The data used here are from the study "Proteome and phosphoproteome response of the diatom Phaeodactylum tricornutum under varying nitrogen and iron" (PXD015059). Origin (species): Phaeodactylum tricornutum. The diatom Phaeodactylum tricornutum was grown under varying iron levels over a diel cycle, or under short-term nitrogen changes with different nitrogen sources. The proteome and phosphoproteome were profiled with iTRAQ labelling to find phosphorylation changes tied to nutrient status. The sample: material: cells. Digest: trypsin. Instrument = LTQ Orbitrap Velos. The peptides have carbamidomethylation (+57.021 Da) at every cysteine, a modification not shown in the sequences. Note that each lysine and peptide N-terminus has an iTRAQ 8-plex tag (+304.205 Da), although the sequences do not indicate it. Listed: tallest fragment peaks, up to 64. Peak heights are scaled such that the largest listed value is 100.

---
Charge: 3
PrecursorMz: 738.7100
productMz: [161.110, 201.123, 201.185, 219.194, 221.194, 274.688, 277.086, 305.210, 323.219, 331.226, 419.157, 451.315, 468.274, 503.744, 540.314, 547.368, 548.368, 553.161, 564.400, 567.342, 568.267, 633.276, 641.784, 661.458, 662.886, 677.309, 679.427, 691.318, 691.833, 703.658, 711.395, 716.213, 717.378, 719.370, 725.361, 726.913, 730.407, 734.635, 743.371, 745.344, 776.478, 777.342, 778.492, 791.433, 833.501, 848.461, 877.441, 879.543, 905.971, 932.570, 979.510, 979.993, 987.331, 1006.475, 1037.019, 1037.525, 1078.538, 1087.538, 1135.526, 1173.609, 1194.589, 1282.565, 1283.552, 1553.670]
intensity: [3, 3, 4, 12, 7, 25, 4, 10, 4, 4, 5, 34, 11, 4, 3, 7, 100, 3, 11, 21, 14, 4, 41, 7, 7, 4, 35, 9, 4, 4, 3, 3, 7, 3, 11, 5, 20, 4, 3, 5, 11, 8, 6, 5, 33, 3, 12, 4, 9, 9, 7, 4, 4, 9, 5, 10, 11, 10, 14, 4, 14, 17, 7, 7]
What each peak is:
y1 +K 451.315
y2 +P 548.368
y2²⁺ 274.688
y3 +L 661.458
y3²⁺ 331.226
y4 +D 776.478
y5 +G 833.501
y6 +V 932.570
b1 +Y 468.274
b2 +V 567.342
b3 +Y 730.407
b4 +M[+15.9949] 877.441
b5 +E 1006.475
b6 +E 1135.526
b7 +M[+15.9949] 1282.565
b10 +VGD 1553.670
p-CH4SO³⁺ 717.378
int M[+15.9949]E 277.086
int M[+15.9949]VGD 419.157
int M[+15.9949]EEM[+15.9949] 553.161
whole tag 305.210
ID: YVYM[+15.9949]EEM[+15.9949]VGDLPK, firm
Calculated monoisotopic mass: 2213.1210 Da
Cleavages seen: 12 of 12
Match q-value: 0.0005
Measured neutral mass: 2213.108 Da
Order taken from the database: none